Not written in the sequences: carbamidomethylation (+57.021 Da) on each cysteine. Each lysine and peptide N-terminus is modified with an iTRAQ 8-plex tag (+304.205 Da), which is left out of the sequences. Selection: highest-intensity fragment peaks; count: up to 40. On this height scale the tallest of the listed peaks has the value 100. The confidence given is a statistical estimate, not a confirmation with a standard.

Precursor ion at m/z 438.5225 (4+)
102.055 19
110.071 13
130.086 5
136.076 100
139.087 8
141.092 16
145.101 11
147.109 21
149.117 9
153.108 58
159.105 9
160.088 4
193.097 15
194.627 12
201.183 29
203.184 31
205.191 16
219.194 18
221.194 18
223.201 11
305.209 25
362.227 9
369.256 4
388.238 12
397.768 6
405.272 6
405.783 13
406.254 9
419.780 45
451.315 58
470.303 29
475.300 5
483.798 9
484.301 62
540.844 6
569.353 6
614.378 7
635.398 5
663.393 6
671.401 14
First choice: TKELGYK
P(correct): 0.99
Mods: only the fixed ones
Elemental formula: C59[13C]21H135N18[15N]3O21
Explained intensity: 47%
Neutral mass: 1750.061 Da
Order not fixed by the main ion series: none
Fragment annotation:
  451.32 y1
  614.38 y2
  671.40 y3
  406.25 b1
  419.78 b2(2+)
  484.30 b3(2+)
  540.84 b4(2+)
  569.35 b5(2+)
  475.30 b3-H2O(2+)
  102.06 E immonium
  136.08 Y immonium
  305.21 intact tag

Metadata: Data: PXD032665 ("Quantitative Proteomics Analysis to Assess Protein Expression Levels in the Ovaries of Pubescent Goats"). The biological material was derived from Capra hircus. Conditions of this sample: strain: Anhui white goat; material: ovary; itraq mix: prepubertal and pubertal ovaries. Digestion protease: trypsin. Acquisition was done on Q Exactive HF.